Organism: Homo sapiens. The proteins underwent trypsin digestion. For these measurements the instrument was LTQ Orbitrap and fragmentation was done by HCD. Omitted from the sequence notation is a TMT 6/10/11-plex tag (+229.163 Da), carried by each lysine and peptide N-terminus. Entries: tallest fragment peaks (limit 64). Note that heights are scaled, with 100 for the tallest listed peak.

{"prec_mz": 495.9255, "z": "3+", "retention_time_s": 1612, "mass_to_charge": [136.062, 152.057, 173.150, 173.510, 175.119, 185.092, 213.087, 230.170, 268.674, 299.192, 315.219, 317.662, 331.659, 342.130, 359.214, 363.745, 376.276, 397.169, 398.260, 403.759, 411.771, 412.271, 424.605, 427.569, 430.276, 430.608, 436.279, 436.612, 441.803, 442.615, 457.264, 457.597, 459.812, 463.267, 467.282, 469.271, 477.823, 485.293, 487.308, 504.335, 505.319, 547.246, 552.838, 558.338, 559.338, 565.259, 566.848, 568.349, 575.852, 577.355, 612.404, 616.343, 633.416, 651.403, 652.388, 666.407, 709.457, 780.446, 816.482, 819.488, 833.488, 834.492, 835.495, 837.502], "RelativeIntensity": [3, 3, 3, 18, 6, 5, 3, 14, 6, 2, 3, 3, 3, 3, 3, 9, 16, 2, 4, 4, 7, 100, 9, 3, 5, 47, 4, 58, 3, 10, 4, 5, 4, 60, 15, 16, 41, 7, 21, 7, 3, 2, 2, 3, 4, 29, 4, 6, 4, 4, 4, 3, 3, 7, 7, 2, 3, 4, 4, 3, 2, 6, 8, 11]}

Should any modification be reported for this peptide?
Yes, the peptide is modified: phosphorylation on S1 and phosphorylation on S3.

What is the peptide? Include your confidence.
S[Phospho]VS[Phospho]PPPKR, probability 99%

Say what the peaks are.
[(175.12, "y1"), (315.22, "y3^2+"), (363.75, "y4^2+"), (412.27, "y5^2+"), (397.17, "b1"), (612.40, "y3-NH3"), (709.46, "y4-NH3"), (403.76, "y5-NH3^2+"), (398.26, "b2-H3PO4"), (565.26, "b3-H3PO4"), (463.27, "precursor-H3PO4^3+"), (230.17, "whole tag")]

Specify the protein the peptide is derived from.
Serine/arginine-rich splicing factor 6 (SRSF6, Q13247), residues 314 to 321.

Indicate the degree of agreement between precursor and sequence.
Calculation gives m/z 495.9259, hence an error of -0.8 ppm.